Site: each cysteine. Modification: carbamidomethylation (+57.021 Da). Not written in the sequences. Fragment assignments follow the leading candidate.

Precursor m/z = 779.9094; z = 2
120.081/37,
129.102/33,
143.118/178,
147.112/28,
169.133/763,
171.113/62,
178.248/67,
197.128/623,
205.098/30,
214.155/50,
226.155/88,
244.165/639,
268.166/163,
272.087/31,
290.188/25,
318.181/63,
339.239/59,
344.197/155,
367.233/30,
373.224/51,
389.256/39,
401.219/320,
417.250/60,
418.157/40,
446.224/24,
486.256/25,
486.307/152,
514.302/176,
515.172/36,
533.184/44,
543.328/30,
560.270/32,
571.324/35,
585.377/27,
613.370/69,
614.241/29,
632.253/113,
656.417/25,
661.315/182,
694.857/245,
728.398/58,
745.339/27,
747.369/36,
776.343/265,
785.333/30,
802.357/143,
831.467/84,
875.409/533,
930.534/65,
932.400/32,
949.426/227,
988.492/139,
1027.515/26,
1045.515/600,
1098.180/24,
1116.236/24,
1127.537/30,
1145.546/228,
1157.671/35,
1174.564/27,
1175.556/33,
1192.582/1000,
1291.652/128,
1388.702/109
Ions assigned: 147.11 y1, 244.17 y2, 446.22 y4, 560.27 y5, 661.32 y6, 776.34 y7, 875.41 y8, 988.49 y9, 1045.52 y10, 1192.58 y11, 1291.65 y12, 1388.70 y13, 694.86 y13 2+, 171.11 b2, 268.17 b3, 367.23 b4, 514.30 b5, 571.32 b6, 129.10 y1-H2O, 226.16 y2-H2O, 1174.56 y11-H2O, 1175.56 y11-NH3, 143.12 a2, 339.24 a4, 486.31 a5, 543.33 a6, 169.13 internal-PV-CO, 197.13 internal-PV, 205.10 internal-FG, 318.18 internal-FGI, 344.20 internal-PVF, 401.22 internal-PVFG, 417.25 internal-VFGI, 418.16 internal-DTNS, 613.37 internal-PVFGIV, 120.08 imm. F
Peptide call: GIPVFGIVDTNSDPK
Reliability: firm
Explained intensity: 81%
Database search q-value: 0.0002
From protein: Small ribosomal subunit protein uS2 (rpsB, A0A2G9IGJ8)
Protein's organism: Prevotella intermedia
Stretches of unproven order: G1-I2, S12-D13

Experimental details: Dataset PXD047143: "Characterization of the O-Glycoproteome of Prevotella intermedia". This one is from Prevotella intermedia ATCC 25611 = DSM 20706. Proteolysis: trypsin. For these measurements the instrument was Orbitrap Fusion Lumos.